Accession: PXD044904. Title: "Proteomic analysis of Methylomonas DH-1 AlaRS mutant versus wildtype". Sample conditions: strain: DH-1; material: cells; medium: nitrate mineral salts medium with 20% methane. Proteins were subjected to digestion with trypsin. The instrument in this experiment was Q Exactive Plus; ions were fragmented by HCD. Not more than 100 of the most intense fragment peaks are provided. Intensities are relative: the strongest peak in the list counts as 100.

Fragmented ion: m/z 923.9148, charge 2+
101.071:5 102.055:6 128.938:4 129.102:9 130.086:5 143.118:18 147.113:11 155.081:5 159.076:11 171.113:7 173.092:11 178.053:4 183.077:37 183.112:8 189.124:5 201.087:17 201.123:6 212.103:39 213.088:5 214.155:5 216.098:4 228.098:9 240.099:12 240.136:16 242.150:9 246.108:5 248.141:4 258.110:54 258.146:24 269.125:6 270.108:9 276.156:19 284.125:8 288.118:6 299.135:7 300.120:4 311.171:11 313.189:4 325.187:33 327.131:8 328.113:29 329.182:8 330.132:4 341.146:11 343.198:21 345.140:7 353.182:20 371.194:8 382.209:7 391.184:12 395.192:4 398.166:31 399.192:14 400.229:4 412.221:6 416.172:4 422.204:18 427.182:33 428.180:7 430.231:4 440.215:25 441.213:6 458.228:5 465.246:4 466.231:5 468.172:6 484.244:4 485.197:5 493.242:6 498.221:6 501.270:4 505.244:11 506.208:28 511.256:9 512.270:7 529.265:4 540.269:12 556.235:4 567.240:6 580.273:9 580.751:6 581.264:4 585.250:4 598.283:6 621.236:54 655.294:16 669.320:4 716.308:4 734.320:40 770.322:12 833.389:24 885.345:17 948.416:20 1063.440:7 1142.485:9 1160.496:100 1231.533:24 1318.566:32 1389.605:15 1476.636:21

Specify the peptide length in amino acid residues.
The peptide has 18 residues.

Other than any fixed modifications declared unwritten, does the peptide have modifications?
No reportable modification.

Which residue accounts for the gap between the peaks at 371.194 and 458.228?
Subtraction gives 87.034, which matches the residue mass of serine (S) (87.032).

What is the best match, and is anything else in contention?
EAGLSASAPDDVIDDDEK (99%)

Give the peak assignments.
102.055 is a1, 129.102 is y1-H2O, 130.086 is y1-NH3, 143.118 is int(GL-CO), 147.113 is y1, 159.076 is int(SA), 171.113 is int(GL), 173.092 is a2, 183.077 is b2-H2O, 183.112 is int(LS-H2O), 201.087 is b2, 201.123 is int(LS), 213.088 is int(PD), 228.098 is int(SAS-H2O), 240.099 is b3-H2O, 242.150 is int(AGL), 246.108 is int(SAS), 258.110 is b3, 258.146 is y2-H2O, 276.156 is y2, 284.125 is int(APD), 328.113 is int(PDD), 329.182 is int(AGLS), 330.132 is int(DDV), 343.198 is a4, 353.182 is b4-H2O, 371.194 is b4, 391.184 is y3, 427.182 is int(PDDV), 430.231 is a5, 440.215 is b5-H2O, 458.228 is b5, 501.270 is a6, 506.208 is y4, 511.256 is b6-H2O, 529.265 is b6, 540.269 is int(PDDVI), 580.751 is y10++, 598.283 is b7-H2O, 621.236 is y5, 655.294 is int(PDDVID), 669.320 is b8-H2O, 716.308 is y6-H2O, 734.320 is y6, 833.389 is y7, 948.416 is y8, 1063.440 is y9, 1142.485 is y10-H2O, 1160.496 is y10, 1231.533 is y11, 1318.566 is y12, 1389.605 is y13, 1476.636 is y14

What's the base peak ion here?
That's y10 at m/z 1160.496, in other words the last 10 residues (PDDVIDDDEK), charge 1+.

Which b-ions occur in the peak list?
b2, b3, b4, b5 and b6.

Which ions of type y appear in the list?
y1, y2, y3, y4, y5, y6, y7, y8, y9, y10, y11, y12, y13 and y14.

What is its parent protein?
Translation initiation factor IF-2 (infB, A0A291IKU9, Methylomonas koyamae), residues 26 to 43.